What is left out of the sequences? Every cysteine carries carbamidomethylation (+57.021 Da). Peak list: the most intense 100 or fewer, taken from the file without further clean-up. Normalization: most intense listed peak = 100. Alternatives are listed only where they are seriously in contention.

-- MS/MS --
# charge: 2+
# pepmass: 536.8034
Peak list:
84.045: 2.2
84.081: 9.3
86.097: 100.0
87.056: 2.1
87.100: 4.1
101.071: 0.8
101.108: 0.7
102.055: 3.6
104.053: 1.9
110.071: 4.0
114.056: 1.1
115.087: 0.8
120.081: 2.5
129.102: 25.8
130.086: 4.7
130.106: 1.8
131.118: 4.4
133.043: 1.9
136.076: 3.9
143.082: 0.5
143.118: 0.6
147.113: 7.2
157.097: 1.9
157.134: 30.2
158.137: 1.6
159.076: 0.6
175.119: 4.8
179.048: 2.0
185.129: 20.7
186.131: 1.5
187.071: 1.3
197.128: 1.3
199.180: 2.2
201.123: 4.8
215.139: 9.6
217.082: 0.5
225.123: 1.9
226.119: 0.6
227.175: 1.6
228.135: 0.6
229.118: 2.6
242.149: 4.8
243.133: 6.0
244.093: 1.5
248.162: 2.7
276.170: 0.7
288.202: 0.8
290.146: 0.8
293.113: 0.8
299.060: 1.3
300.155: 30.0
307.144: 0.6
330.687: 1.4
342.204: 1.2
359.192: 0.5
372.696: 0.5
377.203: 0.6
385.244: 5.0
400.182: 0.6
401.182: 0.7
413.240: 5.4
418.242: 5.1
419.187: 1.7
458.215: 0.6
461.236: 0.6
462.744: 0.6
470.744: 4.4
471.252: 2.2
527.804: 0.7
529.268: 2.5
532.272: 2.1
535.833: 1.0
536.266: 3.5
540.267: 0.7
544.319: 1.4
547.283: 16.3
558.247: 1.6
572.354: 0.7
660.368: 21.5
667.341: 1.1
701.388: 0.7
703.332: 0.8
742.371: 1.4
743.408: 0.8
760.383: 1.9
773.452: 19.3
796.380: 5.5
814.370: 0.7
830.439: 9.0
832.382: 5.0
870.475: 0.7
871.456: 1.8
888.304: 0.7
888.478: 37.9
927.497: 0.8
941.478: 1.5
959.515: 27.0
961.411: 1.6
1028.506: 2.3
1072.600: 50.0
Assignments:
147.113 y1 +K
418.242 y3 +RD
547.283 y4 +E
660.368 y5 +I
330.687 y5++
773.452 y6 +L
888.478 y7 +D
959.515 y8 +A
185.129 b2 +LA
300.155 b3 +D
413.240 b4 +L
129.102 y1-H2O
130.086 y1-NH3
529.268 y4-H2O
870.475 y7-H2O
871.456 y7-NH3
471.252 y8-H2O++
157.134 a2
385.244 a4
1072.600 prec
159.076 internal-AD-CO
187.071 internal-AD
199.180 internal-LI-CO
201.123 internal-DL-CO
215.139 internal-IE-CO
225.123 internal-IE-H2O
227.175 internal-LI
229.118 internal-DL
243.133 internal-IE
342.204 internal-DLI
84.045 Imm-E-H2O
84.081 Imm-K-NH3
86.097 Imm-L/I
101.108 Imm-K
102.055 Imm-E
87.100 Imm-L/I iso1
130.106 y1-H2O iso1
158.137 a2 iso1
186.131 b2 iso1
Top candidate: LADLIERDK - near certain, 99%
Mods: none | Calculated monoisotopic mass: 1071.5924 Da | Precursor error: -0.2 ppm | Source protein: Aldehyde dehydrogenase domain-containing protein (NEMVEDRAFT_v1g179476, A7RLS5) | Order taken from the database: R7-D8

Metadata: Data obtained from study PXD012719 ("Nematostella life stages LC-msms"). Taxon: Nematostella vectensis. Proteolysis: trypsin. Acquired on Q Exactive. Where isotope peaks gave a fragment's charge, it was converted to its singly charged m/z.